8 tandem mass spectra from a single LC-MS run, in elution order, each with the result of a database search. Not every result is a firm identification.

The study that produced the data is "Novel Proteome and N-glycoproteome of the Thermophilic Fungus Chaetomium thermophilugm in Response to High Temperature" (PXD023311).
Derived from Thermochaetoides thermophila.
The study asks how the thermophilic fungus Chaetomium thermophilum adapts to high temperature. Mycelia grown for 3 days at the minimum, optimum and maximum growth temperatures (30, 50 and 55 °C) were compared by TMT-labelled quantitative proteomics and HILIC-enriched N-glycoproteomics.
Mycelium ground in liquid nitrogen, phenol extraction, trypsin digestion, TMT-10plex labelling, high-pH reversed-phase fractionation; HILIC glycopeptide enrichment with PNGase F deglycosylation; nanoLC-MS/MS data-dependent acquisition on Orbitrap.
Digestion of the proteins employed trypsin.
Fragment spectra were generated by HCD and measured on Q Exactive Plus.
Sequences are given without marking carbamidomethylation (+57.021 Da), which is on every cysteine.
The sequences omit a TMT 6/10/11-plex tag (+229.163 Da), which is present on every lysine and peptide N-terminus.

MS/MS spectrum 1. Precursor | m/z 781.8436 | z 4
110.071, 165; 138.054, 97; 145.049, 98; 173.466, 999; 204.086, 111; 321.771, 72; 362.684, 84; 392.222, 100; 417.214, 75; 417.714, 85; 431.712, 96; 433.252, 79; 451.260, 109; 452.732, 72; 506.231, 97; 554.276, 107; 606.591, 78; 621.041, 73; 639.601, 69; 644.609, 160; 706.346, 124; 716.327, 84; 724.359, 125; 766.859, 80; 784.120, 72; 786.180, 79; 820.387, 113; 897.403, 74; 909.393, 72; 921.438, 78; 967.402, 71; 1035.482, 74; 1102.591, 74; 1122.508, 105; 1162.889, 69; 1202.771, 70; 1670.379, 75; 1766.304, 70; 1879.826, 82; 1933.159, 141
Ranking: {"QNHDHASGTSHN[+0.9840]ADDNASNTNTNTNTR": "55%", "QNHDHASGTSHNADDN[+0.9840]ASNTNTNTNTR": "10%", "QNHDHASGTSHNADDNASNTNTNTNTR picked at isotope +1": "10%", "another sequence or form": "25%"}
Fragment annotation (best match): [(706.346, "y6"), (820.387, "y7"), (921.438, "y8"), (1035.482, "y9"), (1122.508, "y10"), (724.359, "b4"), (362.684, "b4²⁺"), (506.231, "b12³⁺"), (909.393, "b15²⁺"), (606.591, "b15³⁺"), (644.609, "b16³⁺"), (110.071, "imm(H)")]

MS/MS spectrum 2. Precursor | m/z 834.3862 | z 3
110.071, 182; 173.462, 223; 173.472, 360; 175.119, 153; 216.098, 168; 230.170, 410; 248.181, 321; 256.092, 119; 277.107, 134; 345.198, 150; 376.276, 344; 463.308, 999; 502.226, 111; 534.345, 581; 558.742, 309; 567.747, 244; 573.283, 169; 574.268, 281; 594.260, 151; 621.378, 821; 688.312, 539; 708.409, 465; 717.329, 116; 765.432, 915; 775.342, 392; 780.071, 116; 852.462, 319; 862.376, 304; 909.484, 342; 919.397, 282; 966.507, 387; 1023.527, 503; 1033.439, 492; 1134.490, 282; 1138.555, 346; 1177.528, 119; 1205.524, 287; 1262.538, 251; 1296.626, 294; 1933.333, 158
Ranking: {"DNN[+0.9840]NSSGNTAGTN[+0.9840]GGGSGSSASK": "35%", "DNNN[+0.9840]SSGNTAGTN[+0.9840]GGGSGSSASK": "35%", "DN[+0.9840]NNSSGNTAGTN[+0.9840]GGGSGSSASK": "30%"}
Fragment annotation (best match): [(376.276, "y1"), (463.308, "y2"), (534.345, "y3"), (621.378, "y4"), (708.409, "y5"), (765.432, "y6"), (852.462, "y7"), (909.484, "y8"), (966.507, "y9"), (1023.527, "y10"), (1138.555, "y11"), (1296.626, "y13"), (345.198, "b1"), (574.268, "b3"), (688.312, "b4"), (775.342, "b5"), (862.376, "b6"), (919.397, "b7"), (1033.439, "b8"), (1134.490, "b9"), (1205.524, "b10"), (1262.538, "b11"), (1177.528, "a10"), (216.098, "int(NT)"), (230.170, "tag ion")]

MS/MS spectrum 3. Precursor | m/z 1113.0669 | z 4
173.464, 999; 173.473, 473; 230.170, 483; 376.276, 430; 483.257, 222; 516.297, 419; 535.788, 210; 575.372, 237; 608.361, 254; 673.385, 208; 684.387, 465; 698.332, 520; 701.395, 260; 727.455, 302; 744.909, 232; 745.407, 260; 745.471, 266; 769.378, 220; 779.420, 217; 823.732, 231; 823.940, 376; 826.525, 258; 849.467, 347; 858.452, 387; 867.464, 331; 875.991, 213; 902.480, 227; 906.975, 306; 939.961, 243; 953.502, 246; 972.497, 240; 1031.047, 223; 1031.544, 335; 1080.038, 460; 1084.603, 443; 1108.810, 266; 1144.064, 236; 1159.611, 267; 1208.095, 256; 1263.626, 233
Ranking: {"VKGESAGQEGSSASATQQQSQMDESFKENSAEAK picked at isotope +1": "85%", "another sequence or form": "15%"}
Elemental formula: C173[13C]16H307N47[15N]4O69S
Fragment annotation: [(376.276, "y1"), (849.467, "y11²⁺"), (906.975, "y12²⁺"), (972.497, "y13²⁺"), (1080.038, "y15²⁺"), (1144.064, "y16²⁺"), (1208.095, "y17²⁺"), (608.361, "b8²⁺"), (701.395, "b10²⁺"), (744.909, "b11²⁺"), (823.940, "b13²⁺"), (867.464, "b14²⁺"), (953.502, "b16²⁺"), (1263.626, "y18-NH3²⁺"), (779.420, "b12-H2O²⁺"), (858.452, "b14-H2O²⁺"), (230.170, "tag ion"), (745.407, "b11²⁺+i")]

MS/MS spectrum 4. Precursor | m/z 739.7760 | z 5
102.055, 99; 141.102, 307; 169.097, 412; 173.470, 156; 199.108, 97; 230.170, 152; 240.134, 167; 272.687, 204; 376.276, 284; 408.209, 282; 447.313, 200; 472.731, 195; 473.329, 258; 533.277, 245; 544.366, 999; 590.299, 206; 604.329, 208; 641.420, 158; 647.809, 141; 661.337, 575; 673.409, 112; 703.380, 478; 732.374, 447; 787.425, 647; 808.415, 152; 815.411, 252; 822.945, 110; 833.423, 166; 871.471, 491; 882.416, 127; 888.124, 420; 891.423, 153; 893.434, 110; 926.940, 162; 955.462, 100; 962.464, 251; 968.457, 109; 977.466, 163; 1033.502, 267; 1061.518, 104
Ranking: {"SVM[+15.9949]APCAVCGHRDTAPSMASASPLPTHIPAK picked at isotope +3": "60%", "another sequence or form": "40%"}
Fragment annotation: [(376.276, "y1"), (447.313, "y2"), (544.366, "y3"), (272.687, "y3²⁺"), (891.423, "b6"), (962.464, "b7"), (230.170, "tag ion")]

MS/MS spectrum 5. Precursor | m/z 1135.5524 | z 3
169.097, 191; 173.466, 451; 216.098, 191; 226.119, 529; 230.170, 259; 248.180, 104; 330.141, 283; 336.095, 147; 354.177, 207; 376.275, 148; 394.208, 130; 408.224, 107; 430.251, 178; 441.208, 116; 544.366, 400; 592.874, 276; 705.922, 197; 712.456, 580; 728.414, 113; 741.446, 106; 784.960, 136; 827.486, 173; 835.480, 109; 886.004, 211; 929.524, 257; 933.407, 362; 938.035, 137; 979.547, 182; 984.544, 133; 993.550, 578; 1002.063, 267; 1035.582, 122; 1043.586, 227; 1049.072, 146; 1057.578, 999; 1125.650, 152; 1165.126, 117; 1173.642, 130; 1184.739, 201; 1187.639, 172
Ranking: {"AELGQVKPEASTTSQQPYPQQSYNS[+79.9663]Q": "95%"}
Elemental formula: C138[13C]8H229N36[15N]2O53P
Fragment annotation: [(430.251, "b2"), (728.414, "b5"), (827.486, "b6"), (1184.739, "b7"), (592.874, "b7²⁺"), (705.922, "b9²⁺"), (741.446, "b10²⁺"), (784.960, "b11²⁺"), (835.480, "b12²⁺"), (886.004, "b13²⁺"), (929.524, "b14²⁺"), (993.550, "b15²⁺"), (1057.578, "b16²⁺"), (1187.639, "b18²⁺"), (216.098, "y2-H3PO4"), (330.141, "y3-H3PO4"), (933.407, "y8-H3PO4"), (984.544, "b15-H2O²⁺"), (1049.072, "b16-NH3²⁺"), (226.119, "int(QP)"), (354.177, "int(QQP)"), (441.208, "int(SQQP)"), (230.170, "tag ion")]

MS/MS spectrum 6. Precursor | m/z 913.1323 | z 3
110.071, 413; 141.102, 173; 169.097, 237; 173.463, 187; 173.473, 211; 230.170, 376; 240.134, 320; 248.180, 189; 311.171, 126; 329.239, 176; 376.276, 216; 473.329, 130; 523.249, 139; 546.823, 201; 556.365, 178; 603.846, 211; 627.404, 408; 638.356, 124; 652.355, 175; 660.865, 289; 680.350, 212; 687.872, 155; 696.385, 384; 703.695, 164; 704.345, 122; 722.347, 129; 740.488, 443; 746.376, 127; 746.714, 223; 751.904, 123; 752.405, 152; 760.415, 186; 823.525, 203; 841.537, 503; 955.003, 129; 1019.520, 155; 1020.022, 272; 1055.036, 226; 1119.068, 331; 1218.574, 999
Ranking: {"VLNALTHNNNAQPAAQEAQPAAATA + a sodium ion in place of a proton (+21.982 Da) (site open)": "90%"}
Fragment annotation: [(1218.574, "y13"), (329.239, "b1"), (556.365, "b3"), (627.404, "b4"), (740.488, "b5"), (841.537, "b6"), (546.823, "b8²⁺"), (603.846, "b9²⁺"), (660.865, "b10²⁺"), (696.385, "b11²⁺"), (760.415, "b12²⁺"), (1019.520, "b17²⁺"), (1055.036, "b18²⁺"), (1119.068, "b19²⁺"), (823.525, "b6-H2O"), (652.355, "b10-NH3²⁺"), (687.872, "b11-NH3²⁺"), (751.904, "b12-NH3²⁺"), (141.102, "int(PA-CO)"), (169.097, "int(PA)"), (240.134, "int(PAA)"), (311.171, "int(PAAA)"), (110.071, "imm(H)"), (230.170, "tag ion"), (752.405, "b12-NH3²⁺+i"), (1020.022, "b17²⁺+i")]

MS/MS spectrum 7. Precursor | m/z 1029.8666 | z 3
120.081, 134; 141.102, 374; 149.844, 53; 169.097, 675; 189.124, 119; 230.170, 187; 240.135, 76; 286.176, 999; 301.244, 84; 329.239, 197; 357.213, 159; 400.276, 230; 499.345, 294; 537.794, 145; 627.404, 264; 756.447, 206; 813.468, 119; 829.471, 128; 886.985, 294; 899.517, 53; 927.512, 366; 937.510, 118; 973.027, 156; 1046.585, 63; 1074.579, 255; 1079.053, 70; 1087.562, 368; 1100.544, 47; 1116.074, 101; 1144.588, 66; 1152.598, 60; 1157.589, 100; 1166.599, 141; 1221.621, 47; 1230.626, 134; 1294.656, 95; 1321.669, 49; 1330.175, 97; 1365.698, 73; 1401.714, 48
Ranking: {"VAVQEGNFPEKDTAN[+0.9840]NGTQQAAAPAV picked at isotope +1": "90%"}
Elemental formula: C127[13C]8H214N34[15N]2O46
Fragment annotation: [(189.124, "y2"), (286.176, "y3"), (357.213, "y4"), (329.239, "b1"), (400.276, "b2"), (499.345, "b3"), (627.404, "b4"), (756.447, "b5"), (813.468, "b6"), (927.512, "b7"), (1074.579, "b8"), (829.471, "b11²⁺"), (886.985, "b12²⁺"), (937.510, "b13²⁺"), (973.027, "b14²⁺"), (1087.562, "b16²⁺"), (1116.074, "b17²⁺"), (1166.599, "b18²⁺"), (1230.626, "b19²⁺"), (1294.656, "b20²⁺"), (1330.175, "b21²⁺"), (1365.698, "b22²⁺"), (1079.053, "b16-NH3²⁺"), (1157.589, "b18-H2O²⁺"), (1221.621, "b19-H2O²⁺"), (1321.669, "b21-NH3²⁺"), (301.244, "a1"), (899.517, "a7"), (1046.585, "a8"), (141.102, "int(AP-CO)"), (169.097, "int(AP)"), (240.135, "int(AAP)"), (120.081, "imm(F)"), (230.170, "tag ion")]

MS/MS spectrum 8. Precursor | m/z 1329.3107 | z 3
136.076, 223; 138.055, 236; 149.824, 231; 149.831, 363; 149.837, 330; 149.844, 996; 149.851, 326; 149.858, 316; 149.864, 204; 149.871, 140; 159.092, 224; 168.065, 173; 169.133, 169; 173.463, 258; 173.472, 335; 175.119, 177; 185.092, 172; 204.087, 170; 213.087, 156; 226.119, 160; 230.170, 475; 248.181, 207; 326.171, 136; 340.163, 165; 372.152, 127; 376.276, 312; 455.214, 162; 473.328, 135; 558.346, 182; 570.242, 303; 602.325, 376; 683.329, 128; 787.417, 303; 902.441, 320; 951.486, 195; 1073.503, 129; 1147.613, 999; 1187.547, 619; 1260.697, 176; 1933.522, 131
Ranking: {"TAGVGGDN[+0.9840]GNNPQNEQVSWPDLEDIPVYSVGPATTR picked at isotope +1": "80%", "TAGVGGDN[+0.9840]GNNPQN[+0.9840]EQVSWPDLEDIPVYSVGPATTR": "5%", "another sequence or form": "15%"}
Fragment annotation (best match): [(175.119, "y1"), (602.325, "y6"), (951.486, "y9"), (1147.613, "y11"), (1260.697, "y12"), (558.346, "b4"), (787.417, "b7"), (902.441, "b8"), (1073.503, "b10"), (1187.547, "b11"), (226.119, "int(GPA)"), (326.171, "int(PDL)"), (340.163, "int(NPQ)"), (372.152, "int(QNE)"), (455.214, "int(PDLE)"), (570.242, "int(PDLED)"), (683.329, "int(PDLEDI)"), (136.076, "imm(Y)"), (159.092, "imm(W)"), (230.170, "tag ion")]